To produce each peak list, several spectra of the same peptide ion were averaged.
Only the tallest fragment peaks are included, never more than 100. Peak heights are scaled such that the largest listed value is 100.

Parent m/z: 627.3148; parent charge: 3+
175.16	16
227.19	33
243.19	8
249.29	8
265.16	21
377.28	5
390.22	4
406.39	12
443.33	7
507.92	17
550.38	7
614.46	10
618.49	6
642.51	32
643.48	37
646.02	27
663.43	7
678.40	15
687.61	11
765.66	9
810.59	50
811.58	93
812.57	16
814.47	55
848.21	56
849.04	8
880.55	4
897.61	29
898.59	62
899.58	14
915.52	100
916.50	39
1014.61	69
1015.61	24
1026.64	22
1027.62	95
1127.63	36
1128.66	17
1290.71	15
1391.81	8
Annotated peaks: 175.16 = y1 +R, 814.47 = y7, 915.52 = y8 +T, 1014.61 = y9 +V, 507.92 = y9^2, 1127.63 = y10 +L, 1391.81 = y12 +TY, 848.21 = y15^2 +FGV, 390.22 = b4, 443.33 = y4-H2O, 687.61 = y12-H2O^2, 765.66 = y14-H2O^2, 646.02 = y11^2 or b12^2, 1290.71 = y11 or b12, 916.50 = y8 iso1, 1015.61 = y9 iso1, 1128.66 = y10 iso1
Possible identities:
- GQFGVTYLVTHSETGQR	0.99
Modified residues: none | Share of listed intensity explained: 46% | Stretches of unproven order: G1-Q2, F3-G4, T6-Y7, H11-Q16

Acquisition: Sampled organism(s): Zea mays. Precursor fragmentation: HCD. Fragment tolerance: 0.5 m/z.